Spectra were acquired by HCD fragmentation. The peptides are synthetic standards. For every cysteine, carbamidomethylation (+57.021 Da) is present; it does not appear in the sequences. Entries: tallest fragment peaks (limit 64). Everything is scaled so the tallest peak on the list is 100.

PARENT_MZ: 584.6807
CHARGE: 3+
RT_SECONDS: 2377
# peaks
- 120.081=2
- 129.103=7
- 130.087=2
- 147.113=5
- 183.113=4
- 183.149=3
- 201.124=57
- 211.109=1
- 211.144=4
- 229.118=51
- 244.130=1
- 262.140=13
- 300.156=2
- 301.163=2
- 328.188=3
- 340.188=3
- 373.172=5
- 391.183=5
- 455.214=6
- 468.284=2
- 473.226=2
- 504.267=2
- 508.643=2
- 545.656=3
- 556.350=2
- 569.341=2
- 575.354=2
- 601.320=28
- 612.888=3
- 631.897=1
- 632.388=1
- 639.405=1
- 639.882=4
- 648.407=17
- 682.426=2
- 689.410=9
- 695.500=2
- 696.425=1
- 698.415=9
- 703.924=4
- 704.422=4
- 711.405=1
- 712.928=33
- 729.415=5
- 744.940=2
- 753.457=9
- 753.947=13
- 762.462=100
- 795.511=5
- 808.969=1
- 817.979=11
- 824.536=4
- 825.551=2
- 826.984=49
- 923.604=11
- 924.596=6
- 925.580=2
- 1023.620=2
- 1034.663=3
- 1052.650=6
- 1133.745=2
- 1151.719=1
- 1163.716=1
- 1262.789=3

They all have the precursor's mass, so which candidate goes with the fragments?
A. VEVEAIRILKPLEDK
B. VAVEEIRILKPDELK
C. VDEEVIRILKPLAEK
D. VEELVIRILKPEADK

A, VEVEAIRILKPLEDK. Matched b and y ions per candidate: 17 for A, 10 for B, 2 for C and 5 for D.

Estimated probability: 99%
Explained peaks: [(147.113, "y1"), (262.140, "y2"), (391.183, "y3"), (504.267, "y4"), (601.320, "y5"), (301.163, "y5(2+)"), (729.415, "y6"), (556.350, "y9(2+)"), (612.888, "y10(2+)"), (648.407, "y11(2+)"), (712.928, "y12(2+)"), (762.462, "y13(2+)"), (508.643, "y13(3+)"), (826.984, "y14(2+)"), (229.118, "b2"), (328.188, "b3"), (1023.620, "b9"), (1151.719, "b10"), (129.103, "y1-H2O"), (130.087, "y1-NH3"), (244.130, "y2-H2O"), (373.172, "y3-H2O"), (711.405, "y6-H2O"), (639.405, "y11-H2O(2+)"), (703.924, "y12-H2O(2+)"), (704.422, "y12-NH3(2+)"), (753.457, "y13-H2O(2+)"), (753.947, "y13-NH3(2+)"), (817.979, "y14-H2O(2+)"), (211.109, "b2-H2O"), (201.124, "a2"), (183.149, "int. PL-CO"), (211.144, "int. PL"), (300.156, "int. VEA"), (340.188, "int. PLE"), (455.214, "int. PLED"), (468.284, "int. KPLE")]